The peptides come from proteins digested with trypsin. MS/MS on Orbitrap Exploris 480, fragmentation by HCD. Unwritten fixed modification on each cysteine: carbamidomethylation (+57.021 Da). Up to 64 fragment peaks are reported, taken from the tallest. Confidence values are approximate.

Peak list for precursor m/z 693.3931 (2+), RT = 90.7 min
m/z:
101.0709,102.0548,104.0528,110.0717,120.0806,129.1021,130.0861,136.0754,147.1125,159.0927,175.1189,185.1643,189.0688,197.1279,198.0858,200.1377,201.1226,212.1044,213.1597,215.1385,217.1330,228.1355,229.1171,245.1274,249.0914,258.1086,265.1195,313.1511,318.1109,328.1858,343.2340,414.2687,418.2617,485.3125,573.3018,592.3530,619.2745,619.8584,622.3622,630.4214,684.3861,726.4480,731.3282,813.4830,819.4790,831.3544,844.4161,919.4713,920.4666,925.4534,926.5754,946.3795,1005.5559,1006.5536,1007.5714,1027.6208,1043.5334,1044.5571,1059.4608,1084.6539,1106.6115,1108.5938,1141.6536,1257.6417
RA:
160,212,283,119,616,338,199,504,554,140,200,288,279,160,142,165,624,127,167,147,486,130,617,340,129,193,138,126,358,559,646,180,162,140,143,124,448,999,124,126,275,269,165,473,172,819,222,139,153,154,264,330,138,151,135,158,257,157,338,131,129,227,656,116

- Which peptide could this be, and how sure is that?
  FPGGTLSGALAAPVK, high

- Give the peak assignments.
  120.08 (F immonium), 129.10 (y1-H2O), 130.09 (y1-NH3), 147.11 (y1), 212.10 (internal PGG), 217.13 (a2), 245.13 (b2), 313.15 (internal PGGT), 343.23 (y3), 414.27 (y4), 485.31 (y5), 573.30 (b6), 619.86 (y14^2), 684.39 (parent-H2O^2), 726.45 (y8), 813.48 (y9), 926.58 (y10), 1027.62 (y11), 1043.53 (b12), 1141.65 (y13)

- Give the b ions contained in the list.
  b2, b6 and b12.

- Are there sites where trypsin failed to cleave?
  None present.

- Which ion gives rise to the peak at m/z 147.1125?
  For m/z 147.1125, the assignment is y1: the last residue (K), charge 1+.

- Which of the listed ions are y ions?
  y1, y3, y4, y5, y8, y9, y10, y11, y13 and y14.